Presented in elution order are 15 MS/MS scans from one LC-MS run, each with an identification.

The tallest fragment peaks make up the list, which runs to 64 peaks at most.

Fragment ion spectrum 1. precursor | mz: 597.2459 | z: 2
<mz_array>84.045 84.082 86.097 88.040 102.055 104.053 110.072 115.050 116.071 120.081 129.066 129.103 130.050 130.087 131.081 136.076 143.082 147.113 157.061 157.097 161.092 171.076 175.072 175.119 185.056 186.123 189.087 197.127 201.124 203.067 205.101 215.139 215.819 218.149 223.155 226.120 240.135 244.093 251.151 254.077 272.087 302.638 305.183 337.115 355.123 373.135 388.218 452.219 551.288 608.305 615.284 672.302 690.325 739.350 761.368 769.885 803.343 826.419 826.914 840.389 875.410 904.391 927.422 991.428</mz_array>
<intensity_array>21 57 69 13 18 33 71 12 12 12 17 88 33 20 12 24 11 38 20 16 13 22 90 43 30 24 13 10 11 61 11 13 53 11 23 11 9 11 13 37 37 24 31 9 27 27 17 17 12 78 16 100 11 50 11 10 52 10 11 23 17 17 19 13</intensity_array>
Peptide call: DSSTMGYM(ox)SAK
Certainty: 99%
What each peak is:
| m/z | ion |
|---|---|
| 84.082 | Imm-K-NH3 |
| 88.040 | a1 |
| 104.053 | Imm-M |
| 129.103 | y1-H2O |
| 130.087 | y1-NH3 |
| 136.076 | Imm-Y |
| 147.113 | y1 |
| 175.072 | a2 |
| 185.056 | b2-H2O |
| 201.124 | y2-NH3 |
| 203.067 | b2 |
| 218.149 | y2 |
| 272.087 | b3-H2O |
| 305.183 | y3 |
| 373.135 | b4-H2O |
| 388.218 | y4-CH4SO |
| 452.219 | y4 |
| 608.305 | y6-CH4SO |
| 615.284 | y5 |
| 672.302 | y6 |
| 739.350 | y7-CH4SO |
| 803.343 | y7 |
| 840.389 | y8-CH4SO |
| 904.391 | y8 |
| 927.422 | y9-CH4SO |
| 991.428 | y9 |

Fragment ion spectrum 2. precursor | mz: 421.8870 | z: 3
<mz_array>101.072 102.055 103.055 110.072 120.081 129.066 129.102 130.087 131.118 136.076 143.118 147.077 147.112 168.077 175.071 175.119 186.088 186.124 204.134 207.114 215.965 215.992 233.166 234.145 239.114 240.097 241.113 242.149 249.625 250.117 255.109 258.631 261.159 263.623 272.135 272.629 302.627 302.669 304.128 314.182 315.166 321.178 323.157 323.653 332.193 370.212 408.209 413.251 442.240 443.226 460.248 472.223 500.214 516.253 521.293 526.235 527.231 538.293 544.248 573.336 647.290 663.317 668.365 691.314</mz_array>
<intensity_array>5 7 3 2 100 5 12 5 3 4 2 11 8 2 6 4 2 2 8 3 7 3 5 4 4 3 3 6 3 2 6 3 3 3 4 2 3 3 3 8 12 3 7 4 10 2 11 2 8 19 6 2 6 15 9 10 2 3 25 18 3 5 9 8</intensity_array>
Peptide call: DRGNTFLQQGK
Certainty: 99%
What each peak is:
| m/z | ion |
|---|---|
| 101.072 | Imm-Q |
| 120.081 | Imm-F |
| 129.102 | y1-H2O |
| 130.087 | y1-NH3 |
| 147.112 | y1 |
| 186.088 | internal QG |
| 186.124 | y2-H2O |
| 204.134 | y2 |
| 233.166 | internal FL-CO |
| 242.149 | internal LQ |
| 255.109 | b2-NH3 |
| 261.159 | internal FL |
| 263.623 | b5-H2O(2+) |
| 272.135 | b2 |
| 272.629 | b5(2+) |
| 314.182 | y3-H2O |
| 315.166 | y3-NH3 |
| 332.193 | y3 |
| 442.240 | y4-H2O |
| 443.226 | y4-NH3 |
| 460.248 | y4 |
| 516.253 | a5 |
| 526.235 | b5-H2O |
| 544.248 | b5 |
| 573.336 | y5 |
| 663.317 | a6 |
| 691.314 | b6 |
Probable second peptide in the scan: SSFLSSSK (2+, m/z 421.72): b2 175.071, y2 234.145, y3 321.178, y4 408.209, y5 521.293, y6 668.365

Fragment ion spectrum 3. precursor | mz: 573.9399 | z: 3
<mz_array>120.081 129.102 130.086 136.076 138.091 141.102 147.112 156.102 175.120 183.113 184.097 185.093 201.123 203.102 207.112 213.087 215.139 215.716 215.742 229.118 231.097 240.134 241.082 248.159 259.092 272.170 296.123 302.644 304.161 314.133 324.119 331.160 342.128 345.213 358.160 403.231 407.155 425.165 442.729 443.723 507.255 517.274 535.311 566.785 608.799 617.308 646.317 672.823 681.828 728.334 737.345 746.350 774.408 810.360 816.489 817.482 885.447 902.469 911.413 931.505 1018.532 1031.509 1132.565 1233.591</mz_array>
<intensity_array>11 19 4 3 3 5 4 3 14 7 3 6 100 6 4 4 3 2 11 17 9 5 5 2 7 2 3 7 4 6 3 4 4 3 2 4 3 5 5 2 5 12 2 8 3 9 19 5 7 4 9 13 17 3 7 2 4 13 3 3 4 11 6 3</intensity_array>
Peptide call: DLEETTEQKENVER
Certainty: 99%
What each peak is:
| m/z | ion |
|---|---|
| 175.120 | y1 |
| 185.093 | internal TT-H2O |
| 201.123 | a2 |
| 203.102 | internal TT |
| 213.087 | internal ET-H2O |
| 229.118 | b2 |
| 231.097 | internal ET |
| 241.082 | internal EE-H2O |
| 259.092 | internal EE |
| 304.161 | y2 |
| 358.160 | b3 |
| 403.231 | y3 |
| 442.729 | y7-H2O(2+) |
| 507.255 | y8-H2O(2+) |
| 517.274 | y4 |
| 566.785 | y9(2+) |
| 608.799 | y10-NH3(2+) |
| 617.308 | y10(2+) |
| 646.317 | y5 |
| 672.823 | y11-H2O(2+) |
| 681.828 | y11(2+) |
| 737.345 | y12-H2O(2+) |
| 746.350 | y12(2+) |
| 774.408 | y6 |
| 885.447 | y7-NH3 |
| 902.469 | y7 |
| 1031.509 | y8 |
| 1132.565 | y9 |
| 1233.591 | y10 |

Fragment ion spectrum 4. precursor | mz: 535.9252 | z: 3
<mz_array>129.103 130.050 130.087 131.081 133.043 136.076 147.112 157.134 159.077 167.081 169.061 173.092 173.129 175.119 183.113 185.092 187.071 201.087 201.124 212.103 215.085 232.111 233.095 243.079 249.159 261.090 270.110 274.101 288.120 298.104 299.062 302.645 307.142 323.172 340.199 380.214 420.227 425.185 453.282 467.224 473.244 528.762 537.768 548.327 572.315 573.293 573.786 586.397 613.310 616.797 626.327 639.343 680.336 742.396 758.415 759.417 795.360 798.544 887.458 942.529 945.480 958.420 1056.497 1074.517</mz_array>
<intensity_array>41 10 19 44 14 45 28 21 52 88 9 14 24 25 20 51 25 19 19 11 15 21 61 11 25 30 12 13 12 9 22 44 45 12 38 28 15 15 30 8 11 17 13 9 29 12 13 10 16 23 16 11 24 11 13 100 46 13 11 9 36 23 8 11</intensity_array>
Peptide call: EMLSAEGEPNKIC(cam)K
Certainty: 99%
What each peak is:
| m/z | ion |
|---|---|
| 129.103 | y1-H2O |
| 130.087 | y1-NH3 |
| 133.043 | Imm-C(cam) |
| 147.112 | y1 |
| 233.095 | a2 |
| 243.079 | b2-H2O |
| 261.090 | b2 |
| 270.110 | internal SAE-H2O |
| 288.120 | internal SAE |
| 307.142 | y2 |
| 323.172 | y5-NH3(2+) |
| 340.199 | internal PNK |
| 380.214 | y6(2+) |
| 420.227 | y3 |
| 453.282 | internal PNKI |
| 473.244 | y8(2+) |
| 528.762 | y9-H2O(2+) |
| 537.768 | y9(2+) |
| 548.327 | y4 |
| 573.293 | y10(2+) |
| 613.310 | internal PNKIC(cam) |
| 616.797 | y11(2+) |
| 742.396 | y6-NH3 |
| 759.417 | y6 |
| 945.480 | y8 |
| 1056.497 | y9-H2O |
| 1074.517 | y9 |

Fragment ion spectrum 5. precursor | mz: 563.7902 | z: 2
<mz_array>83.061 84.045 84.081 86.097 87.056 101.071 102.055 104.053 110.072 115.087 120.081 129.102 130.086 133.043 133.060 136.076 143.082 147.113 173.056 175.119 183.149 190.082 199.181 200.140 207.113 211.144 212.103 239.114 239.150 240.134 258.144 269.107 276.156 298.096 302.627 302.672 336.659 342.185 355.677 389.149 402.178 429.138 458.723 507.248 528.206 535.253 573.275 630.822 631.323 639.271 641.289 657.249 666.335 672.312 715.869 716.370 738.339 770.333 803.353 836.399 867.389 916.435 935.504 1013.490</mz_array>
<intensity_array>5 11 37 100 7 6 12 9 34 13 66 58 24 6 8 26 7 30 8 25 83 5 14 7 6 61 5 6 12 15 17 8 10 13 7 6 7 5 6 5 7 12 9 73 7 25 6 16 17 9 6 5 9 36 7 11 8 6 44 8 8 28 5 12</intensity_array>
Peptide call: LPLMHC(cam)VEK
Certainty: 99%
What each peak is:
| m/z | ion |
|---|---|
| 84.045 | Imm-E-H2O |
| 84.081 | Imm-K-NH3 |
| 86.097 | Imm-L/I |
| 102.055 | Imm-E |
| 104.053 | Imm-M |
| 110.072 | Imm-H |
| 129.102 | y1-H2O |
| 130.086 | y1-NH3 |
| 133.043 | Imm-C(cam) |
| 147.113 | y1 |
| 183.149 | a2 |
| 211.144 | b2 |
| 258.144 | y2-H2O |
| 269.107 | internal MH |
| 276.156 | y2 |
| 298.096 | internal HC(cam) |
| 336.659 | y5(2+) |
| 342.185 | internal PLM |
| 389.149 | internal C(cam)VE |
| 402.178 | y6(2+) |
| 429.138 | internal MHC(cam) |
| 458.723 | y7(2+) |
| 507.248 | y8(2+) |
| 528.206 | internal MHC(cam)V |
| 535.253 | y4 |
| 639.271 | internal PLMHC(cam) |
| 672.312 | y5 |
| 738.339 | internal PLMHC(cam)V |
| 803.353 | y6 |
| 916.435 | y7 |
| 1013.490 | y8 |

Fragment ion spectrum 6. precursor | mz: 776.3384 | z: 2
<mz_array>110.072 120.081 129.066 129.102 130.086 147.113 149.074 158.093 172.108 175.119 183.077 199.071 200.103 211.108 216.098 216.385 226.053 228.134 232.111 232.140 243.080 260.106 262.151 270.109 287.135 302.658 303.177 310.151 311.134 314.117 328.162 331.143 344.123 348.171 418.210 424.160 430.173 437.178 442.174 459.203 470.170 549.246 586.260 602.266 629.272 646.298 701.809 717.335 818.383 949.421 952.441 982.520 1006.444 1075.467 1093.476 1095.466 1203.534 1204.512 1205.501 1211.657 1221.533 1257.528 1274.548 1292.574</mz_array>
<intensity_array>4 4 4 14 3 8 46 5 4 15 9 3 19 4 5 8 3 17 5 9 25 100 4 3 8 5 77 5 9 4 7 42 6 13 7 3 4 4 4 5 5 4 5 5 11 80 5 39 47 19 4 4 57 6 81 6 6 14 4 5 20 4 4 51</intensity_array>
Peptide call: MQAQSGMTAPMDAGR
Certainty: 99%
What each peak is:
| m/z | ion |
|---|---|
| 129.066 | internal AG |
| 158.093 | y1-NH3 |
| 172.108 | internal QA-CO |
| 175.119 | y1 |
| 200.103 | internal QA |
| 216.098 | internal QS |
| 232.111 | a2 |
| 232.140 | y2 |
| 243.080 | b2-NH3 |
| 260.106 | b2 |
| 287.135 | internal AQS |
| 303.177 | y3 |
| 314.117 | b3-NH3 |
| 328.162 | internal QAQ |
| 331.143 | b3 |
| 442.174 | b4-NH3 |
| 459.203 | b4 |
| 549.246 | y5 |
| 602.266 | y12-H2O(2+) |
| 629.272 | y6-NH3 |
| 646.298 | y6 |
| 701.809 | y14-H2O(2+) |
| 717.335 | y7 |
| 818.383 | y8 |
| 949.421 | y9 |
| 1006.444 | y10 |
| 1075.467 | y11-H2O |
| 1093.476 | y11 |
| 1203.534 | y12-H2O |
| 1204.512 | y12-NH3 |
| 1221.533 | y12 |
| 1292.574 | y13 |

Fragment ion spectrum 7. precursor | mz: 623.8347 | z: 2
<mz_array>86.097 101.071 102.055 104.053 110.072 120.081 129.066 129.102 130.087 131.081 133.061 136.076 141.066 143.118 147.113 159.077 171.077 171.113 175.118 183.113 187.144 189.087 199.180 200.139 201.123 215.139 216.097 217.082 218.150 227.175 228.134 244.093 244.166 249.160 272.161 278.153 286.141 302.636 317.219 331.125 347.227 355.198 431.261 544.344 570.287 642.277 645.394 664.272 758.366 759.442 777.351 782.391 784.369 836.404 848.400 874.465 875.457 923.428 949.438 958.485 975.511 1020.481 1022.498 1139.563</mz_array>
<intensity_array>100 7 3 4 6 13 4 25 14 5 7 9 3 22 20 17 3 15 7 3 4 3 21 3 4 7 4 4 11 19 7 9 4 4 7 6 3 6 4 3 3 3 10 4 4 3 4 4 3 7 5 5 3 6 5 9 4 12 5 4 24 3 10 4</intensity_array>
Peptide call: TGITDNTLNVAK
Certainty: 99%
What each peak is:
| m/z | ion |
|---|---|
| 86.097 | Imm-L/I |
| 129.102 | y1-H2O |
| 130.087 | y1-NH3 |
| 131.081 | a2 |
| 141.066 | b2-H2O |
| 143.118 | internal GI-CO |
| 147.113 | y1 |
| 159.077 | b2 |
| 171.113 | internal GI |
| 187.144 | internal IT-CO |
| 189.087 | internal TD-CO |
| 200.139 | y2-H2O |
| 201.123 | y2-NH3 |
| 215.139 | internal IT |
| 216.097 | internal NT |
| 217.082 | internal TD |
| 218.150 | y2 |
| 228.134 | internal LN |
| 244.166 | a3 |
| 272.161 | b3 |
| 317.219 | y3 |
| 331.125 | internal TDN |
| 355.198 | b4-H2O |
| 431.261 | y4 |
| 544.344 | y5 |
| 645.394 | y6 |
| 759.442 | y7 |
| 874.465 | y8 |
| 958.485 | y9-NH3 |
| 975.511 | y9 |

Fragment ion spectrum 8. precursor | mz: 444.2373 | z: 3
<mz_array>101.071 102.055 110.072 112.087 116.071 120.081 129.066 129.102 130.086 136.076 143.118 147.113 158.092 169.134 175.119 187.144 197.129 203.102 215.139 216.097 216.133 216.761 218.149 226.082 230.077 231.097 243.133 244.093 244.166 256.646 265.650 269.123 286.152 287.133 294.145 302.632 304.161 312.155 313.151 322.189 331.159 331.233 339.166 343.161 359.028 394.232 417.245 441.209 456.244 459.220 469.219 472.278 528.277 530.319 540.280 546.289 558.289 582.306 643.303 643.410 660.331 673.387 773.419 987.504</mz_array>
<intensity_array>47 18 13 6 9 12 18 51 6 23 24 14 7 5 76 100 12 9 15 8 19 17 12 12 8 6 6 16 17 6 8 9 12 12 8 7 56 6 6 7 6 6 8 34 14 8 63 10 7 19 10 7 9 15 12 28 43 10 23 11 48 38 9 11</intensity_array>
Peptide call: GASKDVLNEIER
Certainty: 99%
What each peak is:
| m/z | ion |
|---|---|
| 101.071 | a2 |
| 102.055 | Imm-E |
| 112.087 | Imm-R-NH3 |
| 129.066 | b2 |
| 158.092 | y1-NH3 |
| 175.119 | y1 |
| 215.139 | internal EI-CO |
| 216.097 | b3 |
| 216.133 | internal SK |
| 226.082 | internal NE-H2O |
| 243.133 | internal EI |
| 244.093 | internal NE |
| 286.152 | y2-H2O |
| 287.133 | y2-NH3 |
| 304.161 | y2 |
| 313.151 | internal SKD-H2O |
| 331.159 | internal SKD |
| 417.245 | y3 |
| 441.209 | b5-H2O |
| 456.244 | internal VLNE |
| 459.220 | b5 |
| 528.277 | y4-H2O |
| 540.280 | b6-H2O |
| 546.289 | y4 |
| 558.289 | b6 |
| 643.303 | y5-NH3 |
| 660.331 | y5 |
| 773.419 | y6 |
| 987.504 | y8 |

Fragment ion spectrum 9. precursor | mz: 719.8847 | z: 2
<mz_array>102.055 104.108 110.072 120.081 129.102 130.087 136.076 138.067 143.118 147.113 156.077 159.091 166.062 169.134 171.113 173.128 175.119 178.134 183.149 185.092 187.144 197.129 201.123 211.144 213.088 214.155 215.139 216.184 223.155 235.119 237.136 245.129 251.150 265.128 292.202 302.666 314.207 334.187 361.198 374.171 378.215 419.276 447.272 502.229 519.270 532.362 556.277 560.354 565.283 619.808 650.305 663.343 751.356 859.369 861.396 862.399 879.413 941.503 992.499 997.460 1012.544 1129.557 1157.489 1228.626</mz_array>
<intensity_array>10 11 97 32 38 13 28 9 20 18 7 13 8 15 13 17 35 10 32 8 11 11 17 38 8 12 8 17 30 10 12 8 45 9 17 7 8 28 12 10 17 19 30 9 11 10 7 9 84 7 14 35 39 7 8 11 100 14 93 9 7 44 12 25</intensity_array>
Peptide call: LPVHLQTMASWR
Certainty: 99%
What each peak is:
| m/z | ion |
|---|---|
| 110.072 | Imm-H |
| 159.091 | Imm-W |
| 169.134 | internal PV-CO |
| 175.119 | y1 |
| 183.149 | a2 |
| 197.129 | internal PV |
| 211.144 | b2 |
| 223.155 | internal HL-CO |
| 237.136 | internal VH |
| 251.150 | internal HL |
| 292.202 | b3-H2O |
| 334.187 | internal PVH |
| 361.198 | y2 |
| 419.276 | a4 |
| 447.272 | b4 |
| 519.270 | y4 |
| 532.362 | a5 |
| 556.277 | y9-H2O(2+) |
| 560.354 | b5 |
| 565.283 | y9(2+) |
| 650.305 | y5 |
| 663.343 | y11(2+) |
| 751.356 | y6 |
| 861.396 | y7-H2O |
| 879.413 | y7 |
| 992.499 | y8 |
| 1129.557 | y9 |
| 1228.626 | y10 |

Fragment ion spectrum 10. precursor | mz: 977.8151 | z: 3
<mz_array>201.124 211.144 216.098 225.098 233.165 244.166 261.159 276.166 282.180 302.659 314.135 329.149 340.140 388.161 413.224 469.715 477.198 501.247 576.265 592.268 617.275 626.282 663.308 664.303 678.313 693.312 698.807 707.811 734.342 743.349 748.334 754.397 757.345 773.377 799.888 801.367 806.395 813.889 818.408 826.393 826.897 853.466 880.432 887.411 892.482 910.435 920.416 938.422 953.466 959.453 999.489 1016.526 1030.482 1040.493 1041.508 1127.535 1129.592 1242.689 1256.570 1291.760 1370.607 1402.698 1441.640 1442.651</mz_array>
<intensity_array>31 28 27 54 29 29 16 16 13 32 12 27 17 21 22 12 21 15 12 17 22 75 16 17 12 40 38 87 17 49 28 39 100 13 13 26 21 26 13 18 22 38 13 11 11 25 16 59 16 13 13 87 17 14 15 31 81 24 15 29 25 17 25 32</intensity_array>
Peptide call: NTSGDQDKLAVSAQNC(cam)LLYVNNLHTR
Certainty: 90%
What each peak is:
| m/z | ion |
|---|---|
| 216.098 | b2 |
| 276.166 | y2 |
| 413.224 | y3 |
| 501.247 | internal NC(cam)LL |
| 754.397 | y6 |
| 853.466 | y7 |
| 959.453 | b9 |
| 999.489 | y8-NH3 |
| 1016.526 | y8 |
| 1030.482 | b10 |
| 1242.689 | y10 |

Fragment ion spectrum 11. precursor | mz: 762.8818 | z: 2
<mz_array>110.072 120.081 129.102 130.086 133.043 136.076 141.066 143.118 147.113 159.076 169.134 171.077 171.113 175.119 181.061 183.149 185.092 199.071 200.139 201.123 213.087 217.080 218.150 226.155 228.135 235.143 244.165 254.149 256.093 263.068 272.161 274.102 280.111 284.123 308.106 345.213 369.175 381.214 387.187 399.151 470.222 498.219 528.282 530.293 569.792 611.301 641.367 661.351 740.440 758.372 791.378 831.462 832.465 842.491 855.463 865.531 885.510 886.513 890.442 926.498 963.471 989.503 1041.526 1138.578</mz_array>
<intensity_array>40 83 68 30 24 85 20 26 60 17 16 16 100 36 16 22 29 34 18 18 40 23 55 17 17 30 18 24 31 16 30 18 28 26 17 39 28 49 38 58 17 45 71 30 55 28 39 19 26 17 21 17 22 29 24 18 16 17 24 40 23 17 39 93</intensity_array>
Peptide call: LGTDPDADVIFYAK
Certainty: 99%
What each peak is:
| m/z | ion |
|---|---|
| 120.081 | Imm-F |
| 129.102 | y1-H2O |
| 130.086 | y1-NH3 |
| 136.076 | Imm-Y |
| 141.066 | internal GT-H2O |
| 143.118 | a2 |
| 147.113 | y1 |
| 159.076 | internal GT |
| 171.113 | b2 |
| 185.092 | internal DP-CO |
| 199.071 | internal TD-H2O |
| 200.139 | y2-H2O |
| 201.123 | y2-NH3 |
| 213.087 | internal DP |
| 217.080 | internal TD |
| 218.150 | y2 |
| 244.165 | a3 |
| 254.149 | b3-H2O |
| 256.093 | internal GTD-H2O |
| 272.161 | b3 |
| 274.102 | internal GTD |
| 284.123 | internal PDA |
| 369.175 | b4-H2O |
| 381.214 | y3 |
| 387.187 | b4 |
| 399.151 | internal DPDA |
| 498.219 | internal PDADV |
| 528.282 | y4 |
| 569.792 | y10(2+) |
| 611.301 | internal PDADVI |
| 641.367 | y5 |
| 740.440 | y6 |
| 855.463 | y7 |
| 926.498 | y8 |
| 1041.526 | y9 |
| 1138.578 | y10 |

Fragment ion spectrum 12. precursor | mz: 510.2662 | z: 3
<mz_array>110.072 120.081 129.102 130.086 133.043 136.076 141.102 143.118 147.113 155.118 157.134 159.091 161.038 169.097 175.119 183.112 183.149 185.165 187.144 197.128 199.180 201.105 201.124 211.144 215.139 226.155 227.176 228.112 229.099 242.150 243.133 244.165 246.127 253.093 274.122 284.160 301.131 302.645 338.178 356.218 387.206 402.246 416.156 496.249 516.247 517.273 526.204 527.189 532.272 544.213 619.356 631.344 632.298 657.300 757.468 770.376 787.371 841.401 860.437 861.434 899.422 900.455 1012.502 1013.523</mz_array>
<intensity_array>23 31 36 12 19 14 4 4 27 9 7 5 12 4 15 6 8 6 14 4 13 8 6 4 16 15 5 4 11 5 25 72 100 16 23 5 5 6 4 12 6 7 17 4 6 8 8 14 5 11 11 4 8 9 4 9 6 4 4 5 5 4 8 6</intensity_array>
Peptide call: C(cam)ILELIQYHDPK
Certainty: 99%
What each peak is:
| m/z | ion |
|---|---|
| 110.072 | Imm-H |
| 129.102 | y1-H2O |
| 130.086 | y1-NH3 |
| 133.043 | a1 |
| 136.076 | Imm-Y |
| 147.113 | y1 |
| 199.180 | internal IL-CO |
| 215.139 | internal LE-CO |
| 226.155 | y2-H2O |
| 227.176 | internal IL |
| 242.150 | internal IQ |
| 243.133 | internal LE |
| 244.165 | y2 |
| 246.127 | a2 |
| 253.093 | internal HD |
| 274.122 | b2 |
| 301.131 | internal YH |
| 356.218 | internal ILE |
| 387.206 | b3 |
| 416.156 | internal YHD |
| 496.249 | y4 |
| 516.247 | b4 |
| 544.213 | internal QYHD |
| 787.371 | y6 |
| 900.455 | y7 |

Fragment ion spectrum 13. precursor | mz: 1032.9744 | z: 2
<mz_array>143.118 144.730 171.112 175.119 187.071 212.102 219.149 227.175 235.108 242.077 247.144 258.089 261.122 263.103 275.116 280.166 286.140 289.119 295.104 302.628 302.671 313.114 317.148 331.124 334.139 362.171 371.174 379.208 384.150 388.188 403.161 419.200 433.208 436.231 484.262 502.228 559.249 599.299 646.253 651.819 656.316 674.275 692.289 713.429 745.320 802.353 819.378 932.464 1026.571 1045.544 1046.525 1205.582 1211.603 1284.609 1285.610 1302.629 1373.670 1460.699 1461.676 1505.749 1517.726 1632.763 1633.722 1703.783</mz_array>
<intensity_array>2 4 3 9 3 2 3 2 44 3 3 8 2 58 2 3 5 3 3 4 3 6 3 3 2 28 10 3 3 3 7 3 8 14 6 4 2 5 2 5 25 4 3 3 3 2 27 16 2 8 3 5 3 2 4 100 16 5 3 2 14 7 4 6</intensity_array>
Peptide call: DFVADGSAPC(cam)LLYGYGGFR
Certainty: 99%
What each peak is:
| m/z | ion |
|---|---|
| 143.118 | internal VA-CO |
| 171.112 | internal VA |
| 175.119 | y1 |
| 187.071 | internal AD |
| 219.149 | internal FV-CO |
| 227.175 | internal LL |
| 235.108 | a2 |
| 247.144 | internal FV |
| 258.089 | internal PC(cam) |
| 263.103 | b2 |
| 286.140 | internal VAD |
| 331.124 | internal ADGS |
| 362.171 | b3 |
| 371.174 | internal PC(cam)L |
| 379.208 | y3 |
| 419.200 | y4-NH3 |
| 433.208 | b4 |
| 436.231 | y4 |
| 484.262 | internal PC(cam)LL |
| 599.299 | y5 |
| 651.819 | y11(2+) |
| 656.316 | y6 |
| 674.275 | b7-H2O |
| 692.289 | b7 |
| 745.320 | b8-H2O |
| 802.353 | y7-NH3 |
| 819.378 | y7 |
| 932.464 | y8 |
| 1045.544 | y9 |
| 1205.582 | y10 |
| 1285.610 | y11-NH3 |
| 1302.629 | y11 |
| 1373.670 | y12 |
| 1460.699 | y13 |
| 1517.726 | y14 |
| 1632.763 | y15 |
| 1703.783 | y16 |

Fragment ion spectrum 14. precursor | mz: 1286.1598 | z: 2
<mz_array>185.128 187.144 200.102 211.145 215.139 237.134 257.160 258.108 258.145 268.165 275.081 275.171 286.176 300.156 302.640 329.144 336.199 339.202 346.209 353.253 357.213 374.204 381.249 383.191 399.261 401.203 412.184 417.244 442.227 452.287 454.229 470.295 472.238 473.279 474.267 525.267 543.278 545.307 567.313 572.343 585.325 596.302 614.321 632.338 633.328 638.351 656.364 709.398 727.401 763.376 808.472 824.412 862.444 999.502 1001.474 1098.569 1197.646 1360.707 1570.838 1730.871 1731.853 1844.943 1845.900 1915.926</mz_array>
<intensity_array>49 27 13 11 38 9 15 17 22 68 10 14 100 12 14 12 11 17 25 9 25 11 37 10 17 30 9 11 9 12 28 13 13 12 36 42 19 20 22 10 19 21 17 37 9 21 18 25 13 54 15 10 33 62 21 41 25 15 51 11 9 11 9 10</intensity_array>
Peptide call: AITLADAANC(cam)PLYVVHVMSAGAAQK
Certainty: 99%
What each peak is:
| m/z | ion |
|---|---|
| 185.128 | b2 |
| 187.144 | internal IT-CO |
| 200.102 | internal AQ |
| 211.145 | internal PL |
| 215.139 | internal IT |
| 237.134 | internal VH |
| 257.160 | y2-H2O |
| 258.108 | internal ADA |
| 258.145 | y2-NH3 |
| 268.165 | b3-H2O |
| 275.081 | internal NC(cam) |
| 275.171 | y2 |
| 286.176 | b3 |
| 300.156 | internal LAD |
| 329.144 | internal ADAA |
| 346.209 | y3 |
| 381.249 | b4-H2O |
| 399.261 | b4 |
| 401.203 | internal TLAD |
| 417.244 | y4 |
| 452.287 | b5-H2O |
| 470.295 | b5 |
| 473.279 | internal PLYV |
| 474.267 | y5 |
| 545.307 | y6 |
| 567.313 | b6-H2O |
| 572.343 | internal PLYVV |
| 585.325 | b6 |
| 614.321 | y7-H2O |
| 632.338 | y7 |
| 638.351 | b7-H2O |
| 656.364 | b7 |
| 709.398 | b8-H2O |
| 727.401 | b8 |
| 763.376 | y8 |
| 824.412 | b9-NH3 |
| 862.444 | y9 |
| 999.502 | y10 |
| 1001.474 | b10 |
| 1098.569 | y11 |
| 1197.646 | y12 |
| 1360.707 | y13 |
| 1570.838 | y15 |
| 1730.871 | y16 |

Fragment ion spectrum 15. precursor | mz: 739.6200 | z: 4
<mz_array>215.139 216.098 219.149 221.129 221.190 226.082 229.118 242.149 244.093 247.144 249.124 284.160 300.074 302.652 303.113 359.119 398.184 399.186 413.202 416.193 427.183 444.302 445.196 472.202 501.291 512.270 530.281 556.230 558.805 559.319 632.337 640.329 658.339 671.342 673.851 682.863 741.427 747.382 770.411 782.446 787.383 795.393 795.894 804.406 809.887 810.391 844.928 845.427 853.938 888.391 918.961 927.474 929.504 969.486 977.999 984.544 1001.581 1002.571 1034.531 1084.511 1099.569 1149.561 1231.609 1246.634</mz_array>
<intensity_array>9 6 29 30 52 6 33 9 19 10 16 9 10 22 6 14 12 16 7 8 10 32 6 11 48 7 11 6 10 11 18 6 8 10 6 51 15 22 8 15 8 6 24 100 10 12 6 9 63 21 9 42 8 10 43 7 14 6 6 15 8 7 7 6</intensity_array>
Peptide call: VESTLQDDITFVNETFDTLVEDLRR
Certainty: 99%
What each peak is:
| m/z | ion |
|---|---|
| 215.139 | internal TL |
| 216.098 | internal QD-CO |
| 219.149 | internal FV-CO |
| 221.129 | internal TF-CO |
| 229.118 | b2 |
| 242.149 | internal LQ |
| 244.093 | internal QD |
| 247.144 | internal FV |
| 249.124 | internal TF |
| 359.119 | internal QDD |
| 399.186 | b4-H2O |
| 444.302 | y3 |
| 445.196 | internal DDIT |
| 472.202 | internal LQDD |
| 501.291 | y8(2+) |
| 512.270 | b5-H2O |
| 530.281 | b5 |
| 558.805 | y9(2+) |
| 632.337 | y10(2+) |
| 640.329 | b6-H2O |
| 658.339 | b6 |
| 671.342 | y5-NH3 |
| 673.851 | y11-H2O(2+) |
| 682.863 | y11(2+) |
| 747.382 | y12(2+) |
| 770.411 | y6-NH3 |
| 795.393 | y13-H2O(2+) |
| 795.894 | y13-NH3(2+) |
| 804.406 | y13(2+) |
| 844.928 | y14-H2O(2+) |
| 845.427 | y14-NH3(2+) |
| 853.938 | y14(2+) |
| 888.391 | b8 |
| 918.961 | y15-NH3(2+) |
| 927.474 | y15(2+) |
| 969.486 | y16-NH3(2+) |
| 977.999 | y16(2+) |
| 984.544 | y8-NH3 |
| 1001.581 | y8 |
| 1034.531 | y17(2+) |
| 1084.511 | b10-H2O |
| 1099.569 | y9-NH3 |
| 1149.561 | y19(2+) |
| 1246.634 | y10-NH3 |

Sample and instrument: The sample was sourced from Echinococcus multilocularis. Sample details: material: metacestode vesicle tissue; method: nanoLC C18, Q Exactive, data-dependent label-free. Cleaved with trypsin. MS/MS fragmentation: HCD.